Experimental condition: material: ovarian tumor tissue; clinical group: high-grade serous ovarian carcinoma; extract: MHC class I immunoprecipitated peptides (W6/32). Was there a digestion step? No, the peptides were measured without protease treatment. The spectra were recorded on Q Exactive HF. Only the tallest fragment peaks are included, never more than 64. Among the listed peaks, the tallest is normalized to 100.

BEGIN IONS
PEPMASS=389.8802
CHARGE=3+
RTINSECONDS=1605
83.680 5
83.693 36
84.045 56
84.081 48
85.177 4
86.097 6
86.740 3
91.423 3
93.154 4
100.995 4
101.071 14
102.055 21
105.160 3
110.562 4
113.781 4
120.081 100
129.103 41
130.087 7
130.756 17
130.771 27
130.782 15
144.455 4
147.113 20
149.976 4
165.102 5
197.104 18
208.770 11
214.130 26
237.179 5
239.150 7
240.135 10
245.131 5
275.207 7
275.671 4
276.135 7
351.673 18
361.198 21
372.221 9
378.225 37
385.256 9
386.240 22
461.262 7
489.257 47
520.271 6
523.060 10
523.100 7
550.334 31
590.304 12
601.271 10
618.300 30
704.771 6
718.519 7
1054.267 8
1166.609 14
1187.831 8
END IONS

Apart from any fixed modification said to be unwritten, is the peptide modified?
No, none to report.

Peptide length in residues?
It contains 9 residues.

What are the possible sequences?
GRFQEFQKK
Probability: 0.99

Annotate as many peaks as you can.
120.081 -> imm(F), 84.045 -> imm(E-H2O), 84.081 -> imm(K-NH3), 489.257 -> b4, 129.103 -> y1-H2O, 550.334 -> y4, 618.300 -> b5, 214.130 -> b2, 386.240 -> y3-NH3, 102.055 -> imm(E), 361.198 -> b3, 147.113 -> y1, 197.104 -> b2-NH3, 101.071 -> imm(Q), 590.304 -> a5, 601.271 -> b5-NH3, 385.256 -> y3-H2O, 275.207 -> y2, 130.087 -> y1-NH3, 461.262 -> a4, 276.135 -> int(FQ), 245.131 -> b4++, 275.671 -> y4++

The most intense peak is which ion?
m/z 120.081, ion imm(F), the immonium ion of phenylalanine.